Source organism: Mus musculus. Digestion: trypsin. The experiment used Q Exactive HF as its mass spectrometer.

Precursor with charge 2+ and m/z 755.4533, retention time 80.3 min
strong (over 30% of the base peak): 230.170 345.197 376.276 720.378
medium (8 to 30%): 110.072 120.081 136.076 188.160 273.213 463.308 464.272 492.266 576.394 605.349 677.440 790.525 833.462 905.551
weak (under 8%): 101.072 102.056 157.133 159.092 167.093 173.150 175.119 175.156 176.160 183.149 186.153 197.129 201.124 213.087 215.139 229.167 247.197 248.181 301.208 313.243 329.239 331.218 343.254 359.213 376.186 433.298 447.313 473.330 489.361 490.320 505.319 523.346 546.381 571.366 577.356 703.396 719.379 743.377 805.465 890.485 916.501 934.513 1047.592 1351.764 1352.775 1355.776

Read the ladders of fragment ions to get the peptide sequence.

The precursor at m/z 755.4533, charge 2+, has a neutral mass of 1508.892 Da.

y ladder from the C-terminus, baseline water + proton = 19.018:
y1 376.276: +357.258 = K(+229.16)
y2 463.308: +87.032 = S
y3 576.394: +113.086 = L/I
y4 677.440: +101.046 = T
y5 790.525: +113.085 = L/I
y6 905.551: +115.026 = D
What remains between the final y ion and the whole peptide (MH+)? 604.35 = a stretch of undetermined residues

The b ladder begins at 1.007 (a proton) and is read from the N-terminus:
b1 345.197: +344.190 = D with the terminal +229.16
b2 492.266: +147.069 = F
b3 605.349: +113.083 = L/I
b4 720.378: +115.029 = D
b5 833.462: +113.084 = L/I
b6 934.513: +101.051 = T
b7 1047.592: +113.079 = L/I
Step from the last b ion to MH+ less water: 444.30 = a gap, perhaps K(+229.16) + S

This spectrum was matched to [TMT6plex]-DFIDLTLSK[TMT6plex], which has a computed mass of 1508.886 Da. Note that the steps do not separate L from I.

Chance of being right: 99%
What each peak is: cleaved tag 230.170 | b4 720.378 | y1 376.276 | b1 345.197 | imm. F 120.081 | b2 492.266 | y2 463.308 | a2 464.272 | b3 605.349 | y4 677.440 | b5 833.462 | y6 905.551 | y5 790.525 | y3 576.394 | b6 934.513 | a3 577.356 | b6-H2O 916.501 | internal-LS 201.124 | a5 805.465 | internal-LT 215.139 | b7 1047.592 | internal-LT-H2O 197.129 | internal-FID 376.186